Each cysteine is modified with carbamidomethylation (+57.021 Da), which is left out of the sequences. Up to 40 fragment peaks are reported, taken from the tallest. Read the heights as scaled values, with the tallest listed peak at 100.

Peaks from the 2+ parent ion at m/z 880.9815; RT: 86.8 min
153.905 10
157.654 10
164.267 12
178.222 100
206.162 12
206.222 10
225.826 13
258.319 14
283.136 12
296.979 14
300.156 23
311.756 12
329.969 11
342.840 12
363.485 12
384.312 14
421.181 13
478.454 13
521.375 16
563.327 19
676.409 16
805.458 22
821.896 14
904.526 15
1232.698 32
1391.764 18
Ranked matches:
* DALASAGGTLVELFGLAR 0.90
Chemical formula: C78H129N21O25
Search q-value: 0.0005
From protein: DNA-directed RNA polymerase subunit alpha (rpoA, A0QSL8)
Position in protein: 206-223
Taxon: Mycolicibacterium smegmatis
Observed mass: 1759.948 Da
Annotated peaks: b3 at 300.156, y5 at 563.327, y6 at 676.409, y7 at 805.458, y8 at 904.526, y12 at 1232.698

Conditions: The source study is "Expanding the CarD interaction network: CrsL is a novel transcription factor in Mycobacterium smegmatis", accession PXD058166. Material from Mycolicibacterium smegmatis was analysed. The sample: material: cells; genotype: CarD-FLAG; treatment: anhydrotetracycline induction; dose: 1 ng/mL anhydrotetracycline; time: stationary phase (24 h); medium: Middlebrook 7H9 with 0.2% glycerol and 0.05% Tween 80; extract: anti-FLAG immunoprecipitation eluate. The peptides result from digestion with trypsin. The instrument in this experiment was Orbitrap Fusion Lumos; ions were fragmented by HCD.